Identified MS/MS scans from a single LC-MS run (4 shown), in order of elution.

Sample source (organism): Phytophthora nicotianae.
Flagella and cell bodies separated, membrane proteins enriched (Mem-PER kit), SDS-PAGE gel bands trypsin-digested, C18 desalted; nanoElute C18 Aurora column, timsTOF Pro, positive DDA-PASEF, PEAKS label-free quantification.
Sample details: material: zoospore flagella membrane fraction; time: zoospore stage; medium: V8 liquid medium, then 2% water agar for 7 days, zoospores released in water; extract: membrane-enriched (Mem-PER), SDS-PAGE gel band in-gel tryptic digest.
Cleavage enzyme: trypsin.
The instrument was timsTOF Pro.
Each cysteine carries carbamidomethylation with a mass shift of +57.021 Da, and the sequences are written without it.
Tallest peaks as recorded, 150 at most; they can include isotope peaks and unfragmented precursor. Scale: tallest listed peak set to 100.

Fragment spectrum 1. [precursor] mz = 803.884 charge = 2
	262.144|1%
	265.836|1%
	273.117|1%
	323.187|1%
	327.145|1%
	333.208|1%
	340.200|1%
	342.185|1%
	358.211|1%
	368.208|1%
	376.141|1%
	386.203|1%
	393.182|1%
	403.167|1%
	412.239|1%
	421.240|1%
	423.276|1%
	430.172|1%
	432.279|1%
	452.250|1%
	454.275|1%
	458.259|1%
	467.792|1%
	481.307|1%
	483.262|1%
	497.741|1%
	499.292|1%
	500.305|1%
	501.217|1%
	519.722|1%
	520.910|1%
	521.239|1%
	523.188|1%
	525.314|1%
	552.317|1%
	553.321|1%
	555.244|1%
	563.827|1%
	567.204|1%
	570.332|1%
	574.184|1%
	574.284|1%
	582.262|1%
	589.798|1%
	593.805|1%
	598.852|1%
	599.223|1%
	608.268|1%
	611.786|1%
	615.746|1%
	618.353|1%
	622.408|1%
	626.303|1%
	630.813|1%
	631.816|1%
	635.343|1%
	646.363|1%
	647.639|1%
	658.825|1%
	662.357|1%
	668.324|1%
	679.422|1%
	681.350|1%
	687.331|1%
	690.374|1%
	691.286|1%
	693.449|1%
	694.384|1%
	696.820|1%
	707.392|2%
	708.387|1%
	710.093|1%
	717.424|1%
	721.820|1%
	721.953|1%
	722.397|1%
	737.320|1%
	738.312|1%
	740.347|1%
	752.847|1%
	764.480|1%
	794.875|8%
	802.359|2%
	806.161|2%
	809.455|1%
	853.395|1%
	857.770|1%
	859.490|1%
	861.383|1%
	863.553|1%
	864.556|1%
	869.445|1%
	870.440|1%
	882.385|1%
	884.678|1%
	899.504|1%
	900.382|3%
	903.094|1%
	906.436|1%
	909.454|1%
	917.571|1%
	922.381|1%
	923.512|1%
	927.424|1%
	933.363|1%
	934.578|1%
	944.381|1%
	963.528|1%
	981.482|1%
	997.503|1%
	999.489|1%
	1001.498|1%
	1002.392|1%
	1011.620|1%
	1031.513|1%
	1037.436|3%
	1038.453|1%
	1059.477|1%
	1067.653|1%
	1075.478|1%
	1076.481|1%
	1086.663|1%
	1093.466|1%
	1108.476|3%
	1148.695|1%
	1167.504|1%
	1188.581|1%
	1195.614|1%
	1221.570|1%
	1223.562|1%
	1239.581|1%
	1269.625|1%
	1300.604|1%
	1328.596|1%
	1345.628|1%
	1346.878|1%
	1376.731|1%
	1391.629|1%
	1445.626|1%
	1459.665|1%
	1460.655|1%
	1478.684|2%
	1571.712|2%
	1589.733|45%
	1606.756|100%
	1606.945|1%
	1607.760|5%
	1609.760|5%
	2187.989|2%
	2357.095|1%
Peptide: QSGLLAHYESQMDK (prob. 0.90)
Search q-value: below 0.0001; Observed mass: 1605.753 Da; Stretches of unproven order: S2-G3, D13-K14
Assigned peaks: 262.144 is y2, 273.117 is b3, 358.211 is a4, 386.203 is b4, 393.182 is y3, 499.292 is b5, 521.239 is y4, 552.317 is b6-H2O, 570.332 is b6, 608.268 is y5, 658.825 is y11-H2O^2+, 687.331 is y12-H2O^2+, 707.392 is b7, 721.820 is b13-H2O^2+, 737.320 is y6, 794.875 is precursor-H2O^2+, 870.440 is b8, 882.385 is y7-H2O, 900.382 is y7, 981.482 is b9-H2O, 999.489 is b9, 1037.436 is y8, 1108.476 is y9, 1221.570 is y10, 1328.596 is b12-NH3, 1345.628 is b12, 1478.684 is y13, 1606.756 is precursor, 1607.760 is precursor 13C

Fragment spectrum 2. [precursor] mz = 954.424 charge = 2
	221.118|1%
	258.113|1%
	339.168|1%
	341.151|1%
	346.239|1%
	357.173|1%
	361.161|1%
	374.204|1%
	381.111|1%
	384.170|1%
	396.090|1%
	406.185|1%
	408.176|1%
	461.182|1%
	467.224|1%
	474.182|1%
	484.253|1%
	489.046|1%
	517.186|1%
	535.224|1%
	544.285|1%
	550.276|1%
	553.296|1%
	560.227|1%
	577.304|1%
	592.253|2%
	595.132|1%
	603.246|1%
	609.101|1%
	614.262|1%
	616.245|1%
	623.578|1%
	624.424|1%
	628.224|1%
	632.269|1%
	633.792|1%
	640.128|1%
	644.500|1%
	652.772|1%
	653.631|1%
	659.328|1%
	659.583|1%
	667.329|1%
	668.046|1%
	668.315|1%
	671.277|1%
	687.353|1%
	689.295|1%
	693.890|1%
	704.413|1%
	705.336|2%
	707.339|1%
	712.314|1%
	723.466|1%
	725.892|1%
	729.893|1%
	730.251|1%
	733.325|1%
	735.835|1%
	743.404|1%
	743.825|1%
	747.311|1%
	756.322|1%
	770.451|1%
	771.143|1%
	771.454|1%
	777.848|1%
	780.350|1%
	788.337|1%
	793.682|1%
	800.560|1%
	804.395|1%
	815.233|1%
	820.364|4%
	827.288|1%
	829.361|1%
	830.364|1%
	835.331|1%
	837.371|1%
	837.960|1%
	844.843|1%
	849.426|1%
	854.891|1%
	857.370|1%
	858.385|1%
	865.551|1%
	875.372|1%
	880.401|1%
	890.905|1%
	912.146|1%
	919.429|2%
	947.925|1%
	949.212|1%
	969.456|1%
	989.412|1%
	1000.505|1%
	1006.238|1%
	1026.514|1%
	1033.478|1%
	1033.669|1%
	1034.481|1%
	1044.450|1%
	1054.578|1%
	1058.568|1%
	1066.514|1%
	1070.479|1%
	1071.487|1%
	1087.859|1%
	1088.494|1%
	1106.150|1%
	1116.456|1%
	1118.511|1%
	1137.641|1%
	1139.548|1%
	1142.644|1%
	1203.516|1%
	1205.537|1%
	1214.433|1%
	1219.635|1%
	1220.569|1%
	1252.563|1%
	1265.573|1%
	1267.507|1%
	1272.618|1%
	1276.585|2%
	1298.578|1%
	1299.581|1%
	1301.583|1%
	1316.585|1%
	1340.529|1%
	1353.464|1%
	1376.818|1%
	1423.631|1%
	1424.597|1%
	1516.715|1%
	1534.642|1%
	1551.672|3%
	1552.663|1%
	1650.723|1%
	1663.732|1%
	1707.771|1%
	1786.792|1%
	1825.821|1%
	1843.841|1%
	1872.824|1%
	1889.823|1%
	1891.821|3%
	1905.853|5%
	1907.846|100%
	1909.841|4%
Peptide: EAGVQM(+15.99)GWNVDLGECAR (prob. 0.90)
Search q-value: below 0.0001; Observed mass: 1906.833 Da; Stretches of unproven order: E1-A2, C15-R17
Assigned peaks: 258.113 is b3, 339.168 is b4-H2O, 357.173 is b4, 406.185 is y3, 467.224 is b5-H2O, 535.224 is y4, 592.253 is y5, 614.262 is b6-H2O, 632.269 is b6, 671.277 is b7-H2O, 689.295 is b7, 705.336 is y6, 712.314 is y12^2+, 820.364 is y7, 857.370 is b8-H2O, 875.372 is b8, 919.429 is y8, 989.412 is b9, 1033.478 is y9, 1034.481 is y9 13C, 1070.479 is b10-H2O, 1088.494 is b10, 1203.516 is b11, 1276.585 is y11, 1298.578 is b12-H2O, 1299.581 is b12-H2O 13C, 1316.585 is b12, 1423.631 is y12, 1534.642 is y13-NH3, 1551.672 is y13, 1552.663 is y13 13C, 1650.723 is y14, 1707.771 is y15, 1907.846 is precursor

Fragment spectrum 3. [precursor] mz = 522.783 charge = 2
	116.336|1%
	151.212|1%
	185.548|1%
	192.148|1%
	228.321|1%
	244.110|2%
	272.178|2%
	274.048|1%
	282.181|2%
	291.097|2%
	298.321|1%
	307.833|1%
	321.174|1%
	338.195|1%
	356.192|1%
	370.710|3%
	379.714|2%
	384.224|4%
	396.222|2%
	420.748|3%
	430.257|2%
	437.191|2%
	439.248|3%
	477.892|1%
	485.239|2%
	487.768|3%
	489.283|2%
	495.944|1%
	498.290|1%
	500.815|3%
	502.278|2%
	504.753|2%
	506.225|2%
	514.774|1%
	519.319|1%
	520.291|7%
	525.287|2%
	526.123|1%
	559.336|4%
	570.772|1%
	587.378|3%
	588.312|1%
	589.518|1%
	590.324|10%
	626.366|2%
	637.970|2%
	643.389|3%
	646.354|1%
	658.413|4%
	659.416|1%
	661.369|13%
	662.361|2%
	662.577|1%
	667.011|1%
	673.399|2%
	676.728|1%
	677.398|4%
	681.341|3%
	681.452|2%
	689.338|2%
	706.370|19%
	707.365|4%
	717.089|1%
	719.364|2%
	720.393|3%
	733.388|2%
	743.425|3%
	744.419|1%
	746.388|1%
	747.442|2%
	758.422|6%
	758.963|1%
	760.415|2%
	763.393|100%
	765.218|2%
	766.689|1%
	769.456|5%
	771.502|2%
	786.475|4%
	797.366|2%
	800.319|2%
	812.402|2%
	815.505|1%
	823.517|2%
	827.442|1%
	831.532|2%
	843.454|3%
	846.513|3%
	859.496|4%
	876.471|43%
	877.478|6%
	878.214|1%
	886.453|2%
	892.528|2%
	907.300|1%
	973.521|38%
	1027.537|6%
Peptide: APIGWFTPR (prob. 0.99)
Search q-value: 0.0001; Observed mass: 1043.551 Da; Stretches of unproven order: F6-T7, P8-R9
Assigned peaks: 244.110 is internal-GW, 272.178 is y2, 282.181 is b3, 356.192 is y3-NH3, 502.278 is y4-H2O, 520.291 is y4, 525.287 is b5, 689.338 is y5-NH3, 706.370 is y5, 763.393 is y6, 876.471 is y7, 877.478 is y7 13C, 973.521 is y8

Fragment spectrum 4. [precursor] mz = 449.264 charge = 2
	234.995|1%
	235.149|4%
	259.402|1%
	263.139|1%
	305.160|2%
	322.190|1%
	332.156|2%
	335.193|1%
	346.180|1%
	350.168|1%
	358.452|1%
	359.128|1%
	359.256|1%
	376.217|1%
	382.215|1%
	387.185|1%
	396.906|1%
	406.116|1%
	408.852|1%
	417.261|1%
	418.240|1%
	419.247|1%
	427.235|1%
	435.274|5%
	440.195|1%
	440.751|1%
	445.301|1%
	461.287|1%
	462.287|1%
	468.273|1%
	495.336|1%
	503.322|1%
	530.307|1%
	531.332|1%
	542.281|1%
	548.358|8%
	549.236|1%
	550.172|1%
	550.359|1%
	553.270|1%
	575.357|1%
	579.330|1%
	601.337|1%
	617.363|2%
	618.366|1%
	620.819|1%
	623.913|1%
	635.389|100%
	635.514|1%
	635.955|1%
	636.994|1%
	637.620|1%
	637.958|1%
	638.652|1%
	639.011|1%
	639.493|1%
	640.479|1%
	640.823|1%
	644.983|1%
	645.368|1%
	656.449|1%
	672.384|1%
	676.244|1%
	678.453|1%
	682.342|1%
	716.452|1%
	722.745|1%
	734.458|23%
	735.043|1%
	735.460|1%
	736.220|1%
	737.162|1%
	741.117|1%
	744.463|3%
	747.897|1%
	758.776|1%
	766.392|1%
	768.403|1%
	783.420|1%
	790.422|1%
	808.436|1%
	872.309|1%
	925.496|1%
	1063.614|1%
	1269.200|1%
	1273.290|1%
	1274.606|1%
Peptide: YVSLLFR (prob. 0.99)
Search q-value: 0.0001; Observed mass: 896.513 Da; Stretches of unproven order: F6-R7
Assigned peaks: 263.139 is b2, 305.160 is y2-NH3, 322.190 is y2, 350.168 is b3, 417.261 is y3-H2O, 435.274 is y3, 440.751 is precursor-NH3^2+, 531.332 is y4-NH3, 548.358 is y4, 635.389 is y5, 716.452 is y6-H2O, 734.458 is y6, 735.460 is y6 13C